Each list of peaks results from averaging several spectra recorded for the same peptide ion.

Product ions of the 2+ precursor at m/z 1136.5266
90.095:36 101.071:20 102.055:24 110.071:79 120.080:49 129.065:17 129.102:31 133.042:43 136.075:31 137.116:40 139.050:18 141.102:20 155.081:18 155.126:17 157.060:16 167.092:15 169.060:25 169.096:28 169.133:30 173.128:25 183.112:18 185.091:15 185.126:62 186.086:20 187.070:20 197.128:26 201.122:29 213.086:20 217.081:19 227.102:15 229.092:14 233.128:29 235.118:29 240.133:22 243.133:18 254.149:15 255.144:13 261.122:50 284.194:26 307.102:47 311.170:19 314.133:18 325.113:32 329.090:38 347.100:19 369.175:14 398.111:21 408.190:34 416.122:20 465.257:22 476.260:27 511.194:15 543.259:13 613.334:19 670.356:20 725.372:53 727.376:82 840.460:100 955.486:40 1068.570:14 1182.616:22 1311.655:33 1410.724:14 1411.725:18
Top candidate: EGC[Carbamidomethyl]SLEDAVENIDIGGPTMVR[Label:13C(6)15N(4)]
Reliability: firm, 99%
Formula: C86[13C]6H152N22[15N]4O36S2; Monoisotopic mass: 2271.0387 Da; Bonds covered: 13 of 20; Organism: Escherichia coli; Residues whose order the peaks leave open: E1-G2, S4-A8, P17-M19
Marked peaks: 102.055: a1, 133.042: imm(C(cam)), 169.060: b2-H2O, 185.126: y1, 187.070: b2, 284.194: y2, 329.090: b3-H2O, 347.100: b3, 416.122: b4-H2O, 613.334: y5, 670.356: y6, 727.376: y7, 840.460: y8, 955.486: y9, 1068.570: y10, 1182.616: y11, 1311.655: y12, 1410.724: y13, 1411.725: y13 13C

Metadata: The biological source of the sample is Escherichia coli. MS2 fragmentation method: HCD.